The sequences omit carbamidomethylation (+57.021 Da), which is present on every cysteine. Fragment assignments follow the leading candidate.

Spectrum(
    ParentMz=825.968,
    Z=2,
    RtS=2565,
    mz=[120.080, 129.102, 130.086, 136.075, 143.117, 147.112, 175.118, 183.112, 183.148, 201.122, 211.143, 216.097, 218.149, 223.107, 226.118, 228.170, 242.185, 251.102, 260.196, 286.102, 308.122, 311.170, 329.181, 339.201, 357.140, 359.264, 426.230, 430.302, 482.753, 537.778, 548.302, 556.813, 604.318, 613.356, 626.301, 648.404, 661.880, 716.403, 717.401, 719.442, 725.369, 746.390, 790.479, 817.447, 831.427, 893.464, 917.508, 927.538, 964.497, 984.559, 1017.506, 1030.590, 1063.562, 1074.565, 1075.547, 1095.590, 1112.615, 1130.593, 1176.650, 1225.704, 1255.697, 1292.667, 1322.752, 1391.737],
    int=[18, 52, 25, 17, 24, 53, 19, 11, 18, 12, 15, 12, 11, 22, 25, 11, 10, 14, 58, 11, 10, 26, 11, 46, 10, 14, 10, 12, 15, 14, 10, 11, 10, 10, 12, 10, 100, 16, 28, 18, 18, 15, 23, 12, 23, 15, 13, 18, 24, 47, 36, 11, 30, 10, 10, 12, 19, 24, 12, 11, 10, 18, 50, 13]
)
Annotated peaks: {"y1 +K": 147.112, "y2 +L": 260.196, "y3 +V": 359.264, "y4 +A": 430.302, "y6 +AF": 648.404, "y7 +A": 719.442, "y8 +A": 790.479, "y9 +H": 927.538, "y10 +G": 984.559, "y11 +Q": 1112.615, "y11++": 556.813, "y12 +L": 1225.704, "y12++": 613.356, "y13 +P": 1322.752, "y13++": 661.880, "b2 +LS": 201.122, "b3 +Q": 329.181, "b4 +P": 426.230, "b11": 1074.565, "b13 +FA": 1292.667, "b14 +V": 1391.737, "y1-H2O": 129.102, "y1-NH3": 130.086, "y2-H2O": 242.185, "y11-NH3": 1095.590, "y11-NH3++": 548.302, "y14-NH3++": 717.401, "b2-H2O": 183.112, "b3-H2O": 311.170, "prec-NH3++": 817.447, "int. PL-CO": 183.148, "int. PL": 211.143, "int. SQ": 216.097, "int. QP": 226.118, "int. QPL": 339.201, "int. PLQGHA": 604.318, "imm F": 120.080}
Potential peptides:
#1 LSQPLQGHAAAFAVLK	99%
Modified residues: none; Matched intensity: 66%; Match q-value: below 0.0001; Protein match: Clathrin heavy chain linker core motif domain-containing protein (PTTT1_LOCUS16091, A0A8J9S407); Protein's organism: Phaeodactylum tricornutum; Stretches of unproven order: L1-S2
Looks chimeric with: DSTAM(ox)LWDLNEGKR, charge 2, m/z 826.39; its peaks: y1 175.118, y6 716.403, y7 831.427, y8 1017.506, y9 1130.593

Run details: The sample derives from Phaeodactylum tricornutum. Conditions of this sample: material: cells. The digest was prepared with trypsin. Spectra from Q Exactive Plus.